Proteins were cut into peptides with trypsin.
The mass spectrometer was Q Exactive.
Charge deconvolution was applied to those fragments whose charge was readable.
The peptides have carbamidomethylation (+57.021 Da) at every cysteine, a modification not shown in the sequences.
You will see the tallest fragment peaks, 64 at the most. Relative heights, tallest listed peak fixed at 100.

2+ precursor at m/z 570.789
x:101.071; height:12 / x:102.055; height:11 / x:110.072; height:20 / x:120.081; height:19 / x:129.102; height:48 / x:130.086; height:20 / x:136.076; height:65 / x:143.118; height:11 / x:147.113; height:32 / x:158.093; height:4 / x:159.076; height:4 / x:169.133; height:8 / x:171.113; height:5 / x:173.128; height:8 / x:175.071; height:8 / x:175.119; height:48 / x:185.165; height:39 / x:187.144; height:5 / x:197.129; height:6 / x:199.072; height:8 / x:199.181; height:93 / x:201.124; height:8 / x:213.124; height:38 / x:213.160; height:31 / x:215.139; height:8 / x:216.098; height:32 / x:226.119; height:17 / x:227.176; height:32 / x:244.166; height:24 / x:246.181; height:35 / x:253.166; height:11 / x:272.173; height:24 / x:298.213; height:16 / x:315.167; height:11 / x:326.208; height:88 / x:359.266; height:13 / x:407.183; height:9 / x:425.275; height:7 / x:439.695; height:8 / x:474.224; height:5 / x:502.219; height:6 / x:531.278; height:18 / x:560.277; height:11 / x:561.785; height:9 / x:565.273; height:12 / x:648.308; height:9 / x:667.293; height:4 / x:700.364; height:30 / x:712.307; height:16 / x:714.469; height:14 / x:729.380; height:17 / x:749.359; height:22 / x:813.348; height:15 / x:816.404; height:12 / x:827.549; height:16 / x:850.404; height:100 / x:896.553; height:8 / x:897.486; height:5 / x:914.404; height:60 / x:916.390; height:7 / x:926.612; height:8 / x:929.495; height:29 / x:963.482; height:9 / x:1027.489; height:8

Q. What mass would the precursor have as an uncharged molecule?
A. Take the m/z, subtract 1.00728, multiply what remains by 2, and you get 1139.563 Da.

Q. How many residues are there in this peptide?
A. It contains 9 residues.

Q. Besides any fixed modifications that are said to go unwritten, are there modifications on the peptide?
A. Yes. To be listed: oxidation on M5.

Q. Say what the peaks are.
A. 175.119 [y1] | 565.273 [y4] | 712.307 [y5] | 407.183 [y6^2] | 914.404 [y7] | 1027.489 [y8] | 227.176 [b2] | 158.093 [y1-17] | 648.308 [y5-64] | 749.359 [y6-64] | 850.404 [y7-64] | 199.181 [a2] | 561.785 [parent-18^2] | 101.071 [Imm-Q] | 120.081 [Imm-F]

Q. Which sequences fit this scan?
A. ILTTM(ox)QFDR
Reliability: confident